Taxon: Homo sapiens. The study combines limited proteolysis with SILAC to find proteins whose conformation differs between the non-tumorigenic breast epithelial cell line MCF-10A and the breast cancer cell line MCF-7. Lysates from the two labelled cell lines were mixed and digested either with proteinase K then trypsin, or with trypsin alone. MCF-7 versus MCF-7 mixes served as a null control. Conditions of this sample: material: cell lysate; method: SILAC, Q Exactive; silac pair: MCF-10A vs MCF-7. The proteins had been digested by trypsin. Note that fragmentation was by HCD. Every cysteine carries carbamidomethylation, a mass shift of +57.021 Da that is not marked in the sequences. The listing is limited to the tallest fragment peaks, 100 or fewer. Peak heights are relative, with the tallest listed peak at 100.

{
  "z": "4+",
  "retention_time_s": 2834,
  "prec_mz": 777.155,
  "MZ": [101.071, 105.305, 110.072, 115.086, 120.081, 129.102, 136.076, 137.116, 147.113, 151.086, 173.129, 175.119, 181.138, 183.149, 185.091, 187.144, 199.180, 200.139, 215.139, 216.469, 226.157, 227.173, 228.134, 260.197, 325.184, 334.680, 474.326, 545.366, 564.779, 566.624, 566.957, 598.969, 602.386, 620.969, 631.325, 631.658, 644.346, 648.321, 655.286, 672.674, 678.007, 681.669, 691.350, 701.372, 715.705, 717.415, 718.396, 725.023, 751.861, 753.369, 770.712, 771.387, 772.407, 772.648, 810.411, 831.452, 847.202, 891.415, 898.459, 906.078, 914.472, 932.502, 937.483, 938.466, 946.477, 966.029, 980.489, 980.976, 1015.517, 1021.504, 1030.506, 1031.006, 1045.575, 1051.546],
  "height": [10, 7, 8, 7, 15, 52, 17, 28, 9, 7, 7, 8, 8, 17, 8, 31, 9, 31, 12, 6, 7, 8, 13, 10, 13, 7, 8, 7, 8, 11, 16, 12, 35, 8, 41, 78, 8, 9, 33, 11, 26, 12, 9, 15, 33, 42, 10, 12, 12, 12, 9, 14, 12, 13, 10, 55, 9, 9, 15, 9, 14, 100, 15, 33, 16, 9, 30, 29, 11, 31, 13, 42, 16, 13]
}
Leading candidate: TSLGPKGMDKMIQDGKGDVTITNDGATILK as its M+1 isotope (90%)
Calculated monoisotopic mass: 3103.5893 Da; Matched intensity: 39%; Bonds covered: 13 of 29; Source protein: T-complex protein 1 subunit delta (CCT4, P50991); Residues: 50-79; Species: Homo sapiens; Observed mass: 3104.591 Da (M+1 peak); Order not fixed by the main ion series: T1-M8, D9-K10, M11-D14, G15-T20
Peaks accounted for: {"y9": 932.50, "y8": 831.45, "y1-H2O": 129.10, "y7": 717.42, "b20^2 isotope": 1031.01, "y6": 602.39, "y3^2": 187.14, "b20-H2O^2": 1021.50, "y10": 1045.58, "y18-H2O^2": 914.47, "b20^2": 1030.51, "precursor-NH3^4": 772.65, "b8": 772.41, "b14^2": 751.86, "b10": 1015.52, "y2": 260.20, "immonium Q": 101.07, "y1": 147.11, "y4": 474.33, "b11-H2O^2": 564.78, "y5": 545.37}